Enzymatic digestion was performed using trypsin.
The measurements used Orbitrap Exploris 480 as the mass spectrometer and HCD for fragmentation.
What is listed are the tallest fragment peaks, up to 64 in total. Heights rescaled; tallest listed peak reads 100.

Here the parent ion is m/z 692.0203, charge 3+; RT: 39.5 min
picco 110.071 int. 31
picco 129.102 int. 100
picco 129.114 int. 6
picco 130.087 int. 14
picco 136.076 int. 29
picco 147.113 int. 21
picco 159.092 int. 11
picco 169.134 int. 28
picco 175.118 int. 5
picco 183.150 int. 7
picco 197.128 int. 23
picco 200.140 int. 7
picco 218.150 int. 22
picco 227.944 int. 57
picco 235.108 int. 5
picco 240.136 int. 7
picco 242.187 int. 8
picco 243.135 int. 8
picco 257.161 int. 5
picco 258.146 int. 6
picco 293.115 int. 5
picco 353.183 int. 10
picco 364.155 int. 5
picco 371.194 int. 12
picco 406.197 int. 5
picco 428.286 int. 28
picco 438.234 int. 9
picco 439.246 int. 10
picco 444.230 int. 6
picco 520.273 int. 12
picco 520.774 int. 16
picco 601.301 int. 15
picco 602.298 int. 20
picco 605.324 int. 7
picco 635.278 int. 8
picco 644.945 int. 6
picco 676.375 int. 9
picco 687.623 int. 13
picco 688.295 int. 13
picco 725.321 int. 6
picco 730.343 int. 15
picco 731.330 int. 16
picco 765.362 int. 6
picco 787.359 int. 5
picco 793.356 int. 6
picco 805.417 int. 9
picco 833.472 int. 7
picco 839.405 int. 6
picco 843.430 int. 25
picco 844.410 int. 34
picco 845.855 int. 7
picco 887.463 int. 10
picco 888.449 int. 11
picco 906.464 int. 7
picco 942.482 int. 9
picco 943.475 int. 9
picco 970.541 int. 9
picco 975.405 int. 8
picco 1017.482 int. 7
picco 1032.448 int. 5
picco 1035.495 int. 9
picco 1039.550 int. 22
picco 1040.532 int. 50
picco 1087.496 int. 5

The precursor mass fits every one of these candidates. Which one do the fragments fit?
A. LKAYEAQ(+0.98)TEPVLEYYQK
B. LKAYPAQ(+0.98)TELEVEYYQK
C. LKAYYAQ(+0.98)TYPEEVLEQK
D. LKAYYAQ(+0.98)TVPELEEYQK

Best fit: A
Counting the matched b and y ions gives 14 for A, 5 for B, 2 for C and 6 for D.

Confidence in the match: very high, 98%
Fragment assignments: 147.113 [y1], 438.234 [y3], 601.301 [y4], 730.343 [y5], 843.430 [y6], 942.482 [y7], 1039.550 [y8], 520.273 [y8^2+], 242.187 [b2], 605.324 [b5], 676.375 [b6], 805.417 [b7], 906.464 [b8], 1035.495 [b9], 129.102 [y1-H2O], 130.087 [y1-NH3], 257.161 [y2-H2O], 258.146 [y2-NH3], 888.449 [b8-H2O], 1017.482 [b9-H2O], 406.197 [int. LEY], 136.076 [Y immonium]